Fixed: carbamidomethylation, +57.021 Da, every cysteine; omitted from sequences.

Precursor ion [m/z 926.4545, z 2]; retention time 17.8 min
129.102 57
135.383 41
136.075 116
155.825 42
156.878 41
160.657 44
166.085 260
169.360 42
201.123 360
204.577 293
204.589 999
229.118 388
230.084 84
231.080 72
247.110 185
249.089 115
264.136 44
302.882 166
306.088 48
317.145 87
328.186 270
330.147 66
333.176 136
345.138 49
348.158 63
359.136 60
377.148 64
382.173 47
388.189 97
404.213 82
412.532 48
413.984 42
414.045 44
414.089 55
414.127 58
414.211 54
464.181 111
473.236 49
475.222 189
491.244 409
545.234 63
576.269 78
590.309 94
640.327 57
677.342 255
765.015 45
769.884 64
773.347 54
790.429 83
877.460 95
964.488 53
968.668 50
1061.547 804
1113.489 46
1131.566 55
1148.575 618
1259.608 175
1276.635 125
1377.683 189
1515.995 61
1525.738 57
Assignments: [(129.10, "y1-H2O"), (201.12, "a2"), (229.12, "b2"), (231.08, "internal M(ox)T-H2O"), (247.11, "internal VM(ox)"), (249.09, "internal M(ox)T"), (317.15, "internal TQS"), (328.19, "b3"), (330.15, "internal VM(ox)T-H2O"), (333.18, "y3"), (345.14, "internal SAGE"), (348.16, "internal VM(ox)T"), (359.14, "internal M(ox)TQ-H2O"), (377.15, "internal M(ox)TQ"), (404.21, "y4"), (464.18, "internal M(ox)TQS"), (473.24, "y5-H2O"), (475.22, "b4"), (491.24, "y5"), (576.27, "b5"), (590.31, "y6"), (640.33, "b6-CH4SO"), (677.34, "y7"), (773.35, "b7-H2O"), (790.43, "y8"), (877.46, "y9"), (964.49, "y10"), (1061.55, "y11"), (1148.58, "y12"), (1259.61, "y13-NH3"), (1276.64, "y13"), (1377.68, "y14")]
Peptide call: DIVM(ox)TQSPSSLSVSAGEK
Est. probability: 99%
PTMs: oxidation on M4; Mass error: +0.7 ppm; Explained intensity: 64%; Backbone bonds with an ion: 14 of 17; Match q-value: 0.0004; From protein: Immunoglobulin kappa variable 8-28 (Igkv8-28, A0A0G2JE47); Neutral mass: 1850.894 Da; Order not fixed by the main ion series: D1-I2, G16-K18

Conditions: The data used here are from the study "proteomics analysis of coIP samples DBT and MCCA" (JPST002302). Species sampled: Mus musculus. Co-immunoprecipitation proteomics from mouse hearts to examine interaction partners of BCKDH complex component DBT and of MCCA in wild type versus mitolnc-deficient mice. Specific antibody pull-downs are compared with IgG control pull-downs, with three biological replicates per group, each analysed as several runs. The sample: genotype: wild type; treatment: anti-MCCA antibody pull-down. For digestion, trypsin was used. Tandem mass spectra were obtained on Q Exactive by means of HCD fragmentation.